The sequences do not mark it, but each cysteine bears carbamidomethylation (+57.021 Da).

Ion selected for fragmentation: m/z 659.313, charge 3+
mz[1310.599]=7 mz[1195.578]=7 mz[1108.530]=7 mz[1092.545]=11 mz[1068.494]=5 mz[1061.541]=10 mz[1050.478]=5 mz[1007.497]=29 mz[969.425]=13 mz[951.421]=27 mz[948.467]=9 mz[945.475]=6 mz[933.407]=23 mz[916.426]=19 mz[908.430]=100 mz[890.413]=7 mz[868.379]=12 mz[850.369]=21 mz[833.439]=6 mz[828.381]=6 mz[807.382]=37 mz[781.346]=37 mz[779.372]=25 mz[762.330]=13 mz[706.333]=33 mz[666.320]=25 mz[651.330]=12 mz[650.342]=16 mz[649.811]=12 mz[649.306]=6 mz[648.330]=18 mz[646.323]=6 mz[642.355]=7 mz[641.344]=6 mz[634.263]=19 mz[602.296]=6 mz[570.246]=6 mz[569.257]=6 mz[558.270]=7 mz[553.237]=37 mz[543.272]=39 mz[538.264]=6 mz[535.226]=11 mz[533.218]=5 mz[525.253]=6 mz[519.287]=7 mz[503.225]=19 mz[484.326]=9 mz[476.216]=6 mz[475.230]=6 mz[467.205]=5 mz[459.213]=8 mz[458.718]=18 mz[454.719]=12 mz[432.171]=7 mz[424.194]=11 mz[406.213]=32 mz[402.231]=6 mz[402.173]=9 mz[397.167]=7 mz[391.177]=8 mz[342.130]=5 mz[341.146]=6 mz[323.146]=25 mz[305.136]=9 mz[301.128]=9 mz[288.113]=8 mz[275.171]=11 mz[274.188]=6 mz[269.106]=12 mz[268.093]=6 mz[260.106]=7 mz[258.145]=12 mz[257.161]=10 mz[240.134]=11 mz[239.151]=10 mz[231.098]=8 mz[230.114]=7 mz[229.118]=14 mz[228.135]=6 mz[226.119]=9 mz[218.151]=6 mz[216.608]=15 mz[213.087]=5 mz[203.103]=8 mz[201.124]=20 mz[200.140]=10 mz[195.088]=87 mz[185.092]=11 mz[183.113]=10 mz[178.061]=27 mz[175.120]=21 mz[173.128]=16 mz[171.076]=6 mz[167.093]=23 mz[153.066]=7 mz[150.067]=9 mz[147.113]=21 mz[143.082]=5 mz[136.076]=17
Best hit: GHQTELDSTVTTYHMQK
Probability: 99%
Modified residues: none; Molecular formula: C83H130N24O30S; Bonds covered: 15 of 16; Source protein: Expressed conserved protein (EmuJ_000573000, A0A068Y567); Neutral mass: 1974.917 Da
Fragment matches:
136.076  immonium Y
147.113  y(1)
167.093  a(2)
173.128  int. TV-CO
183.113  int. TV-H2O
185.092  int. TT-H2O
195.088  b(2)
201.124  int. TV
203.103  int. TT
213.087  int. TE-H2O
229.118  int. LD
230.114  int. QT
231.098  int. TE
257.161  y(2)-H2O
258.145  y(2)-NH3
260.106  int. MQ
269.106  int. HM
275.171  y(2)
301.128  int. YH
305.136  b(3)-H2O
323.146  b(3)
391.177  b(7)++
397.167  int. HMQ
406.213  y(3)
424.194  b(4)
432.171  int. YHM
454.719  y(7)++
476.216  b(9)-H2O++
503.225  int. TTYH
533.218  int. TYHM
535.226  b(5)-H2O
543.272  y(4)
553.237  b(5)
666.320  b(6)
706.333  y(5)
781.346  b(7)
807.382  y(6)
850.369  b(8)-H2O
868.379  b(8)
890.413  y(7)-H2O
908.430  y(7)
951.421  b(9)-H2O
969.425  b(9)
1007.497  y(8)
1050.478  b(10)-H2O
1068.494  b(10)
1195.578  y(10)
1310.599  y(11)

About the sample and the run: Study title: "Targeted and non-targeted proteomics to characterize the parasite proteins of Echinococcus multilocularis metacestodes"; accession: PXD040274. Source organism: Echinococcus multilocularis. Recorded for this sample: material: metacestode vesicle tissue; method: nanoLC C18, Q Exactive, data-dependent label-free. Proteins were proteolysed with trypsin. Peptides were fragmented with HCD.